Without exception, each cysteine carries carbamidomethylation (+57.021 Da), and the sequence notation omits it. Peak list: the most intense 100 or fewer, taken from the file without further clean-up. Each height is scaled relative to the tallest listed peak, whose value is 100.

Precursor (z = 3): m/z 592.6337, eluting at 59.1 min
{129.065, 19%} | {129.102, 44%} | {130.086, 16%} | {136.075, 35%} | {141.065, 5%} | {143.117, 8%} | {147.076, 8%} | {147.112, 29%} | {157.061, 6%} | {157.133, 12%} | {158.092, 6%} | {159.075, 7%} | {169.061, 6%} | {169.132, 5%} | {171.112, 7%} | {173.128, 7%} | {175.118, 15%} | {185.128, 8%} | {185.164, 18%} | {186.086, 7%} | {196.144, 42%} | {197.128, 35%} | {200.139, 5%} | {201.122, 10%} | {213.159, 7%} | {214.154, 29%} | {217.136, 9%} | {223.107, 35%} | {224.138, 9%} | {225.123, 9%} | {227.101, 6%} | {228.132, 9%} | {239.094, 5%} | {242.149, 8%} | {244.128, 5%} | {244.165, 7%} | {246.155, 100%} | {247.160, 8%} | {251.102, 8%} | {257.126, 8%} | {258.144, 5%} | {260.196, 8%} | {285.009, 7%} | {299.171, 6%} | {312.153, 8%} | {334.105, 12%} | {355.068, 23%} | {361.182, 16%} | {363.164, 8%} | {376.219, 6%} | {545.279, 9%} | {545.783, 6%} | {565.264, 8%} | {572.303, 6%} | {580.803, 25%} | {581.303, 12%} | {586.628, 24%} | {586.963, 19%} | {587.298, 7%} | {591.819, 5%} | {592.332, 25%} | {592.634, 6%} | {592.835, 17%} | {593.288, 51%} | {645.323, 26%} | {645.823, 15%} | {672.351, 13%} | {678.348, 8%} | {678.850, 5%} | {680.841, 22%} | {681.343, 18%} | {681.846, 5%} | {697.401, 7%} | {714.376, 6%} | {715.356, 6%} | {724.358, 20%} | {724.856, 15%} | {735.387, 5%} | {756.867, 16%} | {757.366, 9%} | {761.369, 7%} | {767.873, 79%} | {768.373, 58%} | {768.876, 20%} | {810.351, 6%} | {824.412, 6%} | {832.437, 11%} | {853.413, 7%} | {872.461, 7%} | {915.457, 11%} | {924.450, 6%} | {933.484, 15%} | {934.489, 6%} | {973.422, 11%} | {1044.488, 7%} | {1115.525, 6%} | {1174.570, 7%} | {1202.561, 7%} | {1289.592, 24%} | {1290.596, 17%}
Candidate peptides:
1) QISSAEATARATLDDAR (prob. 99%)
PTMs: none; Molecular formula: C71H122N24O29; Theoretical neutral mass: 1774.8810 Da; Precursor mass error: -0.9 ppm; Backbone bonds with an ion: 11 of 16; Observed mass: 1774.879 Da
Fragment assignments: 158.09 (y1-NH3), 175.12 (y1), 214.15 (a2), 224.14 (b2-H2O), 225.12 (b2-NH3), 242.15 (b2), 244.13 (internal-ATA), 246.16 (y2), 247.16 (y2 iso1), 312.15 (b3-NH3), 361.18 (y3), 545.28 (y10++), 545.78 (y10++ iso1), 580.80 (y11++), 581.30 (y11++ iso1), 586.63 (parent-H2O+++), 586.96 (parent-H2O+++ iso1), 587.30 (parent-H2O+++ iso2), 592.63 (parent+++), 645.32 (y12++), 645.82 (y12++ iso1), 680.84 (y13++), 681.34 (y13++ iso1), 681.85 (y13++ iso2), 715.36 (y14-H2O++), 724.36 (y14++), 724.86 (y14++ iso1), 756.87 (b15-H2O++), 757.37 (b15-H2O++ iso1), 761.37 (y7), 767.87 (y15++), 768.37 (y15++ iso1), 768.88 (y15++ iso2), 824.41 (y16++)

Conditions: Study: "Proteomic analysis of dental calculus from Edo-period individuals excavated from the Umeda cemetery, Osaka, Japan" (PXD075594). Protease: trypsin. Run on Q Exactive Plus, fragmented with HCD.